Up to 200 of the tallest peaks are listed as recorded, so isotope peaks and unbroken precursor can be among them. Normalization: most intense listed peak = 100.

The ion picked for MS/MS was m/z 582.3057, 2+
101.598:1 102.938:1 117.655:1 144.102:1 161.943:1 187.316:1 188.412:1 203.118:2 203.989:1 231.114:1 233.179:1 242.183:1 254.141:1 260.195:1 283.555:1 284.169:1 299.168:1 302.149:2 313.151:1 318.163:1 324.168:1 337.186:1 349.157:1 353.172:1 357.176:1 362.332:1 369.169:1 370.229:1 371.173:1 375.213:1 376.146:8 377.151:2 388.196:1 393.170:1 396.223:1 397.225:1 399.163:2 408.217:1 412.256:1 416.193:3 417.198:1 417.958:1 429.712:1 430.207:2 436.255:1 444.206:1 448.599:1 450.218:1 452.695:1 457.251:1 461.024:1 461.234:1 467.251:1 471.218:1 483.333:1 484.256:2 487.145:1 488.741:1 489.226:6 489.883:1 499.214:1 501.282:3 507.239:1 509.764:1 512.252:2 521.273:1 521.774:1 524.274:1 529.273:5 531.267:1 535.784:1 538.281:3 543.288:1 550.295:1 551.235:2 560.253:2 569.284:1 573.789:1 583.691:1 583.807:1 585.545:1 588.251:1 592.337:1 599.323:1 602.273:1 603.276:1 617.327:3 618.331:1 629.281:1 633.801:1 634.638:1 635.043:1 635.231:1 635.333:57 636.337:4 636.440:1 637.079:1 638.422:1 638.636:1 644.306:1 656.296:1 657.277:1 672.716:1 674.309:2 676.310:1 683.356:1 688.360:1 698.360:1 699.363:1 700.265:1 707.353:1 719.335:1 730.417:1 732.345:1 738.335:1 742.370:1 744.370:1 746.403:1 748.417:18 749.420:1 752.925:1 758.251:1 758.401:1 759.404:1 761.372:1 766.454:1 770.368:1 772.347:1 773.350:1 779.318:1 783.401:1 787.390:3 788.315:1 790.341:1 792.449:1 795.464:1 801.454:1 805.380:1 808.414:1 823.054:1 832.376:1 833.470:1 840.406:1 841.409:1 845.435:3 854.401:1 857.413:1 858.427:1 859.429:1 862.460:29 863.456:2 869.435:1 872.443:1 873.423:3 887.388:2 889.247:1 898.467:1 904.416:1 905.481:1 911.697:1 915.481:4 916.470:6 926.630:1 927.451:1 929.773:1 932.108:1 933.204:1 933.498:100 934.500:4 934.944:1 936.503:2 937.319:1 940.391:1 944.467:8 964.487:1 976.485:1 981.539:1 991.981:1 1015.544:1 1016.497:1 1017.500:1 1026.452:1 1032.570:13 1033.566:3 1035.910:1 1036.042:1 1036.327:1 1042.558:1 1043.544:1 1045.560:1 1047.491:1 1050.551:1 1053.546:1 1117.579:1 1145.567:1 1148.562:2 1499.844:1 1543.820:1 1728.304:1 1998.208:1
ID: MVANLPYDLK
Match probability: 0.99
Close rivals: nothing close
Modifications: none
Elemental formula: C53H86N12O15S
Calculated mass: 1162.6056 Da
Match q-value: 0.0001
Protein: RRM domain-containing protein (PDIGIT_LOCUS10049, A0A9W4UMH0)
Residues: 239-248
Protein's organism: Periconia digitata
Measured neutral mass: 1162.597 Da
Cleavage: one end was not made by the enzyme
Residues whose order the peaks leave open: Y7-D8, L9-K10
Identified fragments: 203.118 (a2+), 231.114 (b2+), 242.183 (y2-H2O+), 260.195 (y2+), 299.168 (internal ANL), 302.149 (b3+), 376.146 (internal PYD), 377.151 (internal PYD isotope), 388.196 (a4+), 396.223 (internal ANLP), 397.225 (internal ANLP isotope), 399.163 (b4-NH3+), 416.193 (b4+), 417.198 (b4+ isotope), 467.251 (y8++), 501.282 (a5+), 512.252 (b5-NH3+), 529.273 (b5+), 538.281 (y4+), 573.789 (p-NH3++), 617.327 (y5-H2O+), 618.331 (y5-H2O+ isotope), 635.333 (y5+), 636.337 (y5+ isotope), 730.417 (y6-H2O+), 748.417 (y6+), 749.420 (y6+ isotope), 845.435 (y7-NH3+), 862.460 (y7+), 863.456 (y7+ isotope), 887.388 (b8-NH3+), 904.416 (b8+), 915.481 (y8-H2O+), 916.470 (y8-NH3+), 933.498 (y8+), 934.500 (y8+ isotope), 1015.544 (y9-NH3+), 1032.570 (y9+), 1033.566 (y9+ isotope)

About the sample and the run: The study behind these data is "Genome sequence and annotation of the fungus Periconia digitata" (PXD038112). Organism: Periconia digitata. Experimental condition: strain: Y3 (CNCM I-4278); material: mycelium. The digest was prepared with trypsin. Mass spectrometer: timsTOF Pro.